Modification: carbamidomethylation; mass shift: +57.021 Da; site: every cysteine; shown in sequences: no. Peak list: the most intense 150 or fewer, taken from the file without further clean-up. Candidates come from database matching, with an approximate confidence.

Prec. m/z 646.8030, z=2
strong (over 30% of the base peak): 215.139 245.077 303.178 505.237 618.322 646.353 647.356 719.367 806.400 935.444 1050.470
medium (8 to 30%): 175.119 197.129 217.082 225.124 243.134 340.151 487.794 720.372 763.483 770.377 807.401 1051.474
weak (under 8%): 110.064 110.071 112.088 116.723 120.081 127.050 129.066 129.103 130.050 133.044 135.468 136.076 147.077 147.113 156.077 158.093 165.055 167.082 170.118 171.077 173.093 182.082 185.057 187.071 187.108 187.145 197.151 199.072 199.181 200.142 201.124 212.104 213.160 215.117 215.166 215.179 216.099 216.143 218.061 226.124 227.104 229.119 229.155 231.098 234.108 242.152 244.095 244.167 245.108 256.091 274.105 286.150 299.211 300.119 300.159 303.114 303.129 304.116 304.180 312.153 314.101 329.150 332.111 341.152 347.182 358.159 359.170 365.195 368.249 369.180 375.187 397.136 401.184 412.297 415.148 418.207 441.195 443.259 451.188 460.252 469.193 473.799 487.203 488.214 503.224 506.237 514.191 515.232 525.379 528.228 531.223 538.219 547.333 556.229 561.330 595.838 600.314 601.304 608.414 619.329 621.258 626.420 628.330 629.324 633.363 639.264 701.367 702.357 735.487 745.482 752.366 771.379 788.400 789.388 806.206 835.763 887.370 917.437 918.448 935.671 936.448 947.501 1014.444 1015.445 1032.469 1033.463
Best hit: EIDESTLSDQR
Confidence: 0.99
Mods: none
Elemental formula: C51H85N15O24
Calculated mass: 1291.5892 Da
Explained intensity: 61%
Bonds covered: 9 of 10
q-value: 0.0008
Protein: Uncharacterized protein isoform X1 (zgc:101699, A0AC58JIQ7)
Taxon: Danio rerio
Neutral mass: 1291.591 Da
Stretches of unproven order: E1-I2
Identified fragments:
1050.470,y9
215.139,a2
806.400,y7
303.178,y2
719.367,y6
505.237,y4
245.077,int. DE
618.322,y5
935.444,y8
1051.474,y9 iso1
340.151,b3-H2O
225.124,b2-H2O
807.401,y7 iso1
720.372,y6 iso1
175.119,y1
243.134,b2
217.082,int. ES
936.448,y8 iso1
418.207,y3
469.193,b4-H2O
358.159,b3
506.237,y4 iso1
314.101,int. DES-H2O
917.437,y8-H2O
1033.463,y9-H2O iso1
1032.469,y9-H2O
619.329,y5 iso1
332.111,int. DES
199.072,int. ES-H2O
286.150,y2-NH3
488.214,y4-NH3
304.180,y2 iso1
229.119,int. ID
341.152,b3-H2O iso1
201.124,int. LS
600.314,y5-H2O
487.203,b4
216.099,int. DQ-CO
556.229,b5-H2O
918.448,y8-H2O iso1
158.093,y1-NH3
112.088,R-NH3 immonium
244.095,int. DQ

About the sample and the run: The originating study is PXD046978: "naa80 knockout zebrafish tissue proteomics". Material from Danio rerio was analysed. Tissue lysis in NP-40 buffer, reduction/alkylation, protein aggregation capture on magnetic beads, trypsin/LysC digestion, C18 desalting; nanoLC 50 cm C18, 195 min gradient, Orbitrap Exploris 480 DDA Top15 HCD. Recorded for this sample: material: gut; genotype: wild type. The peptides result from digestion with trypsin. Run on Orbitrap Exploris 480, fragmented with HCD.